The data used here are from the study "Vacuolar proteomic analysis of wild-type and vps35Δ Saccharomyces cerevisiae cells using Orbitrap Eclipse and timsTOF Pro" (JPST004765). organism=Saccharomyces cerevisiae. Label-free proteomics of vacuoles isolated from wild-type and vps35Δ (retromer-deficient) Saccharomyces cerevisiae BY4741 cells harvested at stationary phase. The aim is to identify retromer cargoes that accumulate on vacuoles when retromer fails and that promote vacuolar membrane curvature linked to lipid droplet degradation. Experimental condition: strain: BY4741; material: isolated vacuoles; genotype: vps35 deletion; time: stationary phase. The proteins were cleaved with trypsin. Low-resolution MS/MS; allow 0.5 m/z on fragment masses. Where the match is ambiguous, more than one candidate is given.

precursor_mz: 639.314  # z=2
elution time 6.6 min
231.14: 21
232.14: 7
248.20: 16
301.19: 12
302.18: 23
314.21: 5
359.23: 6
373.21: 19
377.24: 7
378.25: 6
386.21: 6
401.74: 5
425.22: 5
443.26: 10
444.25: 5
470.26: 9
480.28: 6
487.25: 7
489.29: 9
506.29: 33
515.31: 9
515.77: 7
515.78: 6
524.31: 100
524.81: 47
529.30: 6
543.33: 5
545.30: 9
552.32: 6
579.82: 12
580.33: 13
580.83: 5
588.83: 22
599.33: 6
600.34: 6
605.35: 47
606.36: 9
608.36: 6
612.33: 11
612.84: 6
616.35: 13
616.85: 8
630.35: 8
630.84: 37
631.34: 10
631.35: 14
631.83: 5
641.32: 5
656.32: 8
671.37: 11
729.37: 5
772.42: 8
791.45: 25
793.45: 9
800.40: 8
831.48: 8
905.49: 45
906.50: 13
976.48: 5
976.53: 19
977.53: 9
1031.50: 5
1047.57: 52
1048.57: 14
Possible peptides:
  TEAANK(cm)VEETK | favoured, 75%
Neutral mass: 1276.613 Da
Annotated peaks:
y2: 248.20
y3: 377.24
y4: 506.29
y5: 605.35
y6: 791.45
y7: 905.49
y8: 976.53
y9: 1047.57
y9 2+: 524.31
y10 2+: 588.83
b2: 231.14
b3: 302.18
b4: 373.21
b5: 487.25
b7: 772.42
y3-H2O: 359.23
y10-H2O 2+: 579.82
b5-NH3: 470.26
b6-NH3: 656.32
precursor-H2O 2+: 630.35
y5 isotope: 606.36
y7 isotope: 906.50
y8 isotope: 977.53
y9 isotope: 1048.57